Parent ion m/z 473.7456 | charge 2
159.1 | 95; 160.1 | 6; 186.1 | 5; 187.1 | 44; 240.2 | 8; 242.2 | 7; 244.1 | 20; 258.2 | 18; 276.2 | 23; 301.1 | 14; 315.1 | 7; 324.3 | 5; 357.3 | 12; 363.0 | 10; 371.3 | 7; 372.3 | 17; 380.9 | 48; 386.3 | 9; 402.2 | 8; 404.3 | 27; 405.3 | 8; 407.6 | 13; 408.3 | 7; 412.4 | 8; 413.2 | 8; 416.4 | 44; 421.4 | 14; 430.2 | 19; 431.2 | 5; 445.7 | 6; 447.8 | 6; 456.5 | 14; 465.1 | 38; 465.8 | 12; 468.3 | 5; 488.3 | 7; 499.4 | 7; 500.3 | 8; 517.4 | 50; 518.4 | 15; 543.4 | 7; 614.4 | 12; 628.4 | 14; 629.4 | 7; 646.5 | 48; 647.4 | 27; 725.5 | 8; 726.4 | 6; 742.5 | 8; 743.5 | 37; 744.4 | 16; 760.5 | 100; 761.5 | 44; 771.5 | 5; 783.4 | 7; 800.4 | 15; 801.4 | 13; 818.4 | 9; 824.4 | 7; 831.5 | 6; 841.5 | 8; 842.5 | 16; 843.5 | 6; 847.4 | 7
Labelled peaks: [(159.1, "a2"), (187.1, "b2"), (258.2, "y2-H2O"), (276.2, "y2"), (301.1, "b3"), (380.9, "y6++"), (386.3, "y3-H2O"), (402.2, "a4"), (404.3, "y3"), (405.3, "y3 iso1"), (416.4, "y7++"), (430.2, "b4"), (431.2, "b4 iso1"), (465.1, "precursor-H2O++"), (499.4, "y4-H2O"), (500.3, "y4-NH3"), (517.4, "y4"), (518.4, "y4 iso1"), (543.4, "b5"), (628.4, "y5-H2O"), (646.5, "y5"), (742.5, "y6-H2O"), (743.5, "y6-NH3"), (744.4, "y6-NH3 iso1"), (760.5, "y6"), (761.5, "y6 iso1"), (783.4, "b7-NH3"), (800.4, "b7"), (831.5, "y7")]
Leading candidate: DANELKEK, almost certain, 99%
Mods: none | Calculated monoisotopic mass: 945.4767 Da | Error: -0.1 ppm | Cleavages seen: 7 of 7 | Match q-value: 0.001 | Observed mass: 945.477 Da | Order not shown by the fragments: none

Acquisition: Recorded for this sample: organism: enrichment culture (Acetobacterium wieringae and Comamonas sp.); material: cells; medium: H2/bicarbonate minimal medium; treatment: isoprene; time: 10 days. Protease: trypsin. Fragmentation: HCD; instrument: Orbitrap Fusion Lumos. Expect fragment mass errors of up to 0.5 m/z.